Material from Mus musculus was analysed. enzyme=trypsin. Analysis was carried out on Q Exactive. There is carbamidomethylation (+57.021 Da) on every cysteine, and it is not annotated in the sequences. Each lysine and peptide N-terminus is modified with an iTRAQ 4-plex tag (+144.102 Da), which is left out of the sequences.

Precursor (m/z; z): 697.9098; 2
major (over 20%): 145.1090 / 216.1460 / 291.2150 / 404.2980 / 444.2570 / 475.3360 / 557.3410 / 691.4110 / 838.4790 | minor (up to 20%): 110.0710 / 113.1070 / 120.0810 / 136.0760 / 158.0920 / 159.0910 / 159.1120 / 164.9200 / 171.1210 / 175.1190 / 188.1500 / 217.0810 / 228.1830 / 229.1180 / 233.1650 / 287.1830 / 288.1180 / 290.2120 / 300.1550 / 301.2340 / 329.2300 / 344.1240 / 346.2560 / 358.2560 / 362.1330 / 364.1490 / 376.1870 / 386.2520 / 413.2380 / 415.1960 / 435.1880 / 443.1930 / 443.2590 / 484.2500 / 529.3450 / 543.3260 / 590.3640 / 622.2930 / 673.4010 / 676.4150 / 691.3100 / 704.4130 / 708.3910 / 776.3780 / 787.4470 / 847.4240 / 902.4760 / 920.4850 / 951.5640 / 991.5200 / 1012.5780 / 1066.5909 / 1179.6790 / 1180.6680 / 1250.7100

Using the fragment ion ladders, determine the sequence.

The neutral mass of the precursor (m/z 697.9098, 2+) is 1393.805 Da.

y ladder, read from the C-terminal end, beginning with water plus a proton (19.018):
y1 291.2150: +272.1972 = K(+144.10)
y2 404.2980: +113.0830 = L/I
y3 475.3360: +71.0380 = A
y4 590.3640: +115.0280 = D
y5 691.4110: +101.0470 = T
y6 838.4790: +147.0680 = F
y7 951.5640: +113.0850 = L/I
y8 1066.5909: +115.0269 = D
y9 1179.6790: +113.0881 = L/I
MH+ minus the last y ion: 215.13 = A with the terminal +144.10

b fragments, read from the N-terminus, starting with one proton (1.007):
b1 216.1460: +215.1387 = A with the terminal +144.10
b2 329.2300: +113.0840 = L/I
b3 444.2570: +115.0270 = D
b4 557.3410: +113.0840 = L/I
b5 704.4130: +147.0720 = F
b7 920.4850: +216.0720 = a gap (could be D + T, or E + S, in either order)
b8 991.5200: +71.0350 = A
From the last b ion to the whole peptide (MH+ - H2O): 385.28 = a gap (could be K(+144.10) + L/I, in either order)

AIDLFTDAIK, calculated mass 1393.806 Da, is the peptide that was matched. The mass differences alone cannot distinguish L from I.

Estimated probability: 99%
Ions assigned: 291.2150: y1, 404.2980: y2, 475.3360: y3, 590.3640: y4, 691.4110: y5, 838.4790: y6, 951.5640: y7, 1066.5909: y8, 1179.6790: y9, 216.1460: b1, 329.2300: b2, 444.2570: b3, 557.3410: b4, 704.4130: b5, 920.4850: b7, 991.5200: b8, 673.4010: y5-18, 787.4470: b6-18, 902.4760: b7-18, 188.1500: a1, 301.2340: a2, 529.3450: a4, 676.4150: a5, 217.0810: int(TD), 229.1180: int(ID), 288.1180: int(TDA), 300.1550: int(DAI), 364.1490: int(FTD), 376.1870: int(DLF), 435.1880: int(FTDA), 120.0810: immonium F, 145.1090: intact tag